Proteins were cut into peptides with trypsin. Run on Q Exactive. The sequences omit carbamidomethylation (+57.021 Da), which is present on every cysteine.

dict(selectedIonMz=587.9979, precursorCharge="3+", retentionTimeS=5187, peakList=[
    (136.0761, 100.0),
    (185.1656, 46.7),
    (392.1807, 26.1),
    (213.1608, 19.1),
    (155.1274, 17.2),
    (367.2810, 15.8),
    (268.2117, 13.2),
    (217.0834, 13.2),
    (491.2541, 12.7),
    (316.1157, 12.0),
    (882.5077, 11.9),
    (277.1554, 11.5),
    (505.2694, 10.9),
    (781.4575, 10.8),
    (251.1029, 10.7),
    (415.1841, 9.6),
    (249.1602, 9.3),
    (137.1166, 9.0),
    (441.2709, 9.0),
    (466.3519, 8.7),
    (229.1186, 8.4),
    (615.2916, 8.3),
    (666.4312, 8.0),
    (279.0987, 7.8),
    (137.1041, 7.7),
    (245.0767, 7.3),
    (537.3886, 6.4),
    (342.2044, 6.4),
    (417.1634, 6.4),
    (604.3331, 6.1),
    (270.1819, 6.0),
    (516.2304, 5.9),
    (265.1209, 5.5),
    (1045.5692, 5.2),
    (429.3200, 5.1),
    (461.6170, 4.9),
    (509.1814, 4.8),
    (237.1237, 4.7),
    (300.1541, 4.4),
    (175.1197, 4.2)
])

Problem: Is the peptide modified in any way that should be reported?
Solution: Yes, the peptide carries a heavy SILAC label on K15.

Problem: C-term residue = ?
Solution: Lysine, symbol K.

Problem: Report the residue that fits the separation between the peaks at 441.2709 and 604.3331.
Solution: Observed 163.0622, residue mass 163.0633, matched to tyrosine (Y).

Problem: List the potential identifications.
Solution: VILDYLYTDEAVVIK[+8.0142], 0.99

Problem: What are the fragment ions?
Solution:
  155.1274 y1
  268.2117 y2
  367.2810 y3
  466.3519 y4
  537.3886 y5
  666.4312 y6
  781.4575 y7
  882.5077 y8
  1045.5692 y9
  213.1608 b2
  441.2709 b4
  604.3331 b5
  137.1166 y1-H2O
  185.1656 a2
  217.0834 TD internal
  229.1186 LD internal
  237.1237 YT-CO internal
  245.0767 DE internal
  249.1602 YL-CO internal
  251.1029 DY-CO internal
  265.1209 YT internal
  270.1819 AVV internal
  277.1554 YL internal
  279.0987 DY internal
  300.1541 EAV internal
  316.1157 DEA internal
  342.2044 ILD internal
  392.1807 LDY internal
  415.1841 DEAV internal
  417.1634 TDEA internal
  505.2694 ILDY internal
  136.0761 Imm-Y

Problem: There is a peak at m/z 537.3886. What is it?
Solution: For m/z 537.3886, the assignment is y5: the last 5 residues (AVVIK), charge 1+.

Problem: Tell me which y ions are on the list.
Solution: y1, y2, y3, y4, y5, y6, y7, y8 and y9.

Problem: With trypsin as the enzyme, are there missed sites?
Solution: Zero missed sites.

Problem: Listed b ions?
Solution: b2, b4 and b5.